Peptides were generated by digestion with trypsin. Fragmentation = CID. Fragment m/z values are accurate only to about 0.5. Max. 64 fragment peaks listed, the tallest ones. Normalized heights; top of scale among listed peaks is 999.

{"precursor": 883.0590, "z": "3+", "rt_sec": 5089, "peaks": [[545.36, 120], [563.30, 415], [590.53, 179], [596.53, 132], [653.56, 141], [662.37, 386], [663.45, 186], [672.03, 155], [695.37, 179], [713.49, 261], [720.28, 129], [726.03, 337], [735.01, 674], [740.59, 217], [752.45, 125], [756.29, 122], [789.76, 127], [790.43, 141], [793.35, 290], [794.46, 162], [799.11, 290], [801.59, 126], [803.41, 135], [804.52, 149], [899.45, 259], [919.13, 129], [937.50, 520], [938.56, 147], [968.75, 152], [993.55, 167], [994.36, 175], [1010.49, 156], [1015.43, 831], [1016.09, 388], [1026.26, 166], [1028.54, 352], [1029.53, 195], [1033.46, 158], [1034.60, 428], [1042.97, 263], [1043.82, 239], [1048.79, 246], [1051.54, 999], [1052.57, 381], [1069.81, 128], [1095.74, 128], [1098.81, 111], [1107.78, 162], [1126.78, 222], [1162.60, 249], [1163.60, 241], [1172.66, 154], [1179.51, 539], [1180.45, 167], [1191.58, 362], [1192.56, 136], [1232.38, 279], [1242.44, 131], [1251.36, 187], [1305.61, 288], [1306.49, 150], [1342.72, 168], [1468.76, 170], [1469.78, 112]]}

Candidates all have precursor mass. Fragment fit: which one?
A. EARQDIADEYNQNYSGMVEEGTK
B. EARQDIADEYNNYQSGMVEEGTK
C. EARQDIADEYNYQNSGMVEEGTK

C, which is EARQDIADEYNYQNSGMVEEGTK.

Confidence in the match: 99%
Fragment matches: y5 (563.30), y11(2+) (590.53), b10(2+) (596.53), b11(2+) (653.56), y6 (662.37), y6+i (663.45), y12(2+) (672.03), b6-18 (695.37), b6 (713.49), b12-18(2+) (726.03), b12(2+) (735.01), y7 (793.35), y7+i (794.46), b13(2+) (799.11), b8 or b15(2+) (899.45), b16-18(2+) (919.13), y9 (937.50), y9+i (938.56), b17(2+) (993.55), b9-18 (1010.49), b9 (1028.54), b9+i (1029.53), y10-18 (1033.46), b18(2+) (1042.97), y10 (1051.54), y10+i (1052.57), b19(2+) (1107.78), y11 (1179.51), y11+i (1180.45), b10 (1191.58), b10+i (1192.56), b11 (1305.61), b11+i (1306.49), y12 (1342.72), b12 (1468.76), b12+i (1469.78)